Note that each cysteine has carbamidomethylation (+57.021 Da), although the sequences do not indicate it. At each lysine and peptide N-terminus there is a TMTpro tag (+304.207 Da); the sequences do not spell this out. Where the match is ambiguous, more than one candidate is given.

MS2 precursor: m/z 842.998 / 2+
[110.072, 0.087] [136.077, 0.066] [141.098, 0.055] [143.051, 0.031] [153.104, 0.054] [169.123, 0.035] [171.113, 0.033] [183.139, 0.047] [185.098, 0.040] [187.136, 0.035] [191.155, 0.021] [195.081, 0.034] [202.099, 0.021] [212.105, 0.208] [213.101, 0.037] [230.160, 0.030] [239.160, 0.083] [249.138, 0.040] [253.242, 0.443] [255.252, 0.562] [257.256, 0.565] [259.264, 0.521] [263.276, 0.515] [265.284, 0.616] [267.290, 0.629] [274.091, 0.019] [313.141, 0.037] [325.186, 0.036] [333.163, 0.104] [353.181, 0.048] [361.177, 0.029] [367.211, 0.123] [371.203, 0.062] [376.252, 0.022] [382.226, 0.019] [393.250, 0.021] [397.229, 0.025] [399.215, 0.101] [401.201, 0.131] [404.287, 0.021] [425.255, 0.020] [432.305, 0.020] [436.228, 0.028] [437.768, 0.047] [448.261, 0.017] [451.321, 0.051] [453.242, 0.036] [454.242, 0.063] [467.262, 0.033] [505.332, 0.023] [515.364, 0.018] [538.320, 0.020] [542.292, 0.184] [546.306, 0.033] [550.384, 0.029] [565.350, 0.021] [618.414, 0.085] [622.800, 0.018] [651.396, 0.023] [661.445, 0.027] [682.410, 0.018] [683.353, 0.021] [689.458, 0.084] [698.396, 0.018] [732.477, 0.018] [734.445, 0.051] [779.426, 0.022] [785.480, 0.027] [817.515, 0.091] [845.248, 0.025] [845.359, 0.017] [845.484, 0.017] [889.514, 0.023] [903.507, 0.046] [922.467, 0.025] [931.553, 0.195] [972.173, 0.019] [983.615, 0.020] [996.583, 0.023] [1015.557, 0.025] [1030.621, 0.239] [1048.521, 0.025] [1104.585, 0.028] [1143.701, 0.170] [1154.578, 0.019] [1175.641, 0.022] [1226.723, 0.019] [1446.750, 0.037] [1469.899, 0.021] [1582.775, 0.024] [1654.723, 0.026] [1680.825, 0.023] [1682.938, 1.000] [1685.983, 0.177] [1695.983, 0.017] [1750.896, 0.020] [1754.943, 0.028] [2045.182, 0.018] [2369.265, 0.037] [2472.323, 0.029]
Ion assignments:
404.287 → b1
505.332 → b2
542.292 → y5
618.414 → b3
689.458 → b4
817.515 → b5
931.553 → b7
1030.621 → b8
1143.701 → b9
Candidate: VTIAQGGVLPNIQA
Posterior probability: 0.85
Mods: only the fixed ones | Chemical formula: C69[13C]7H130N18[15N]2O22 | Theoretical neutral mass: 1683.9844 Da | Matched intensity: 12% | Measured neutral mass: 1683.981 Da

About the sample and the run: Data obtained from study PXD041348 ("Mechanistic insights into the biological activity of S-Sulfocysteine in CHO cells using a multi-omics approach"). Taxonomy: Cricetulus griseus. Conditions of this sample: run type: fraction series; strain: CHO-K1 GS; material: cells; extract: tryptic peptides, high pH reversed-phase fraction; fraction: fraction 3. Protein cleavage by trypsin. Mass spectrometer used: timsTOF Pro.